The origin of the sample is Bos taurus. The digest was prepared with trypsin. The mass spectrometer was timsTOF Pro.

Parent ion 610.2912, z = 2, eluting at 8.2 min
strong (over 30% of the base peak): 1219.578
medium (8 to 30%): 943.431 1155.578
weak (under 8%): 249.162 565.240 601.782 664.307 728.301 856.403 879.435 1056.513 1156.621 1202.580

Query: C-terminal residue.
Arginine, i.e. R.

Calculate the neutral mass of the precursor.
It is 1218.568 Da, since (m/z − 1.00728) × 2 gives that value.

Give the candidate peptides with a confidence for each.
{"YISKYEM(+15.99)NR": "99%"}

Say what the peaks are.
- 249.162: a2
- 565.240: y4
- 601.782: parent-NH3 2+
- 664.307: y5-CH4SO
- 728.301: y5
- 856.403: y6
- 879.435: y7-CH4SO
- 943.431: y7
- 1056.513: y8
- 1219.578: parent

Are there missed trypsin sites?
No cut occurred after K4, so the count is 1.

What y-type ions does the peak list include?
y4, y5, y6, y7 and y8.

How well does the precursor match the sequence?
Taking 610.2924 as the calculated m/z, the error equals -2.0 ppm.